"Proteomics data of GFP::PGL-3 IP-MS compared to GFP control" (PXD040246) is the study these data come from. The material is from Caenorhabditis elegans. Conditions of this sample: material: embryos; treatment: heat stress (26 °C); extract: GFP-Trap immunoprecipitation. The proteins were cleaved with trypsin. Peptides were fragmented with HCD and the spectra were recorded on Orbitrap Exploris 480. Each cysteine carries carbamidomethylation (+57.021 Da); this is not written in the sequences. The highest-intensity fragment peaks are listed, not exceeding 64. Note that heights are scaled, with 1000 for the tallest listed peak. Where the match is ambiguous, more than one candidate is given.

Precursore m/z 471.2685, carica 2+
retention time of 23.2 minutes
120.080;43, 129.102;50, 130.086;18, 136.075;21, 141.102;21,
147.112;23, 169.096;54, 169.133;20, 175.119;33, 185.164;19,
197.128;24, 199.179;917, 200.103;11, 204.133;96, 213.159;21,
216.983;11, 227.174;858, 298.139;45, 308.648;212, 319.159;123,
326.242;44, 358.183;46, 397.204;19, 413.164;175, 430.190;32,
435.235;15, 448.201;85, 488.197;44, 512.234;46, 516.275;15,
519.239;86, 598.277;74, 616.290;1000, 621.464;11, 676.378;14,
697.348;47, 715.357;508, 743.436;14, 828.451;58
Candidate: IIVPAEDGK
Confidence: near certain, 99%
Modifications: none; Chemical formula: C42H72N10O14; Matched intensity: 93%; Bonds covered: 7 of 8; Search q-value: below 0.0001; Protein match: BTB domain-containing protein (ivns-1, Q21854); Location: 285-293; Protein's organism: Caenorhabditis elegans; Residues the ladder does not order: none
Peak assignments: {"129.102": "y1-H2O+", "130.086": "y1-NH3+", "141.102": "int(PA-CO)", "147.112": "y1+", "169.096": "int(PA)", "169.133": "int(VP-CO)", "185.164": "int(IV-CO)", "197.128": "int(VP)", "199.179": "a2+", "204.133": "y2+", "213.159": "int(IV)", "227.174": "b2+", "298.139": "int(PAE)", "308.648": "y6++", "319.159": "y3+", "326.242": "b3+", "358.183": "y7++", "397.204": "int(VPAE)", "413.164": "int(PAED)", "430.190": "y4-H2O+", "448.201": "y4+", "519.239": "y5+", "598.277": "y6-H2O+", "616.290": "y6+", "697.348": "y7-H2O+", "715.357": "y7+"}